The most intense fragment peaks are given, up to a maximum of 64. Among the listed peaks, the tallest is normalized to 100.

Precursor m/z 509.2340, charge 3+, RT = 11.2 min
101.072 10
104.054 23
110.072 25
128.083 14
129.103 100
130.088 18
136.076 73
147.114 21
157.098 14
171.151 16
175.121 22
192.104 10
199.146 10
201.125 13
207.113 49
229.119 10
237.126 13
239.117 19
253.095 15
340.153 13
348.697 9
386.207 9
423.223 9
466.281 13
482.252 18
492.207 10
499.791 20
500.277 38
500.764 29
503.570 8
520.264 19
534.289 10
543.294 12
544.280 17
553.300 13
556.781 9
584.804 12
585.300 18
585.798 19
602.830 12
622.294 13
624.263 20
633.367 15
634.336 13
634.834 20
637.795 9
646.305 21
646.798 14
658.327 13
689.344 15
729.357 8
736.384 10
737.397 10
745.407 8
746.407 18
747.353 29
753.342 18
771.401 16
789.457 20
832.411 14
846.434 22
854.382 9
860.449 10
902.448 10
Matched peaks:
- y1, 147.114
- y5, 543.294
- y6, 658.327
- y7, 771.401
- y7 2+, 386.207
- y8, 902.448
- y9 2+, 520.264
- y11 2+, 646.305
- b5, 624.263
- b8 2+, 492.207
- y1-H2O, 129.103
- y1-NH3, 130.088
- y11-NH3 2+, 637.795
- a2, 207.113
- precursor-NH3 3+, 503.570
- immonium Q, 101.072
- immonium M, 104.054
- immonium H, 110.072
- immonium Y, 136.076
Likeliest peptide: AYDHHMLDQS(-18.01)AQK, probability 55% or AYDHHMLD(-18.01)QSAQK, probability 30%
Protein match: Small ribosomal subunit protein uS10 (rpsJ, A0A1M6G7F8) | Neutral mass: 1524.680 Da

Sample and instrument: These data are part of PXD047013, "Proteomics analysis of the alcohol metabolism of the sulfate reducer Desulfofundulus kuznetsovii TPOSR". The sample comes from Desulfofundulus sp. TPOSR. Sample conditions: strain: TPOSR (DSM 110707); genome: GCF_011393055.1; material: cells; treatment: lactate (20 mM) as electron donor; time: mid-exponential phase. The proteins underwent trypsin digestion. The mass spectrometer used was Orbitrap Exploris 480, with HCD as the fragmentation method.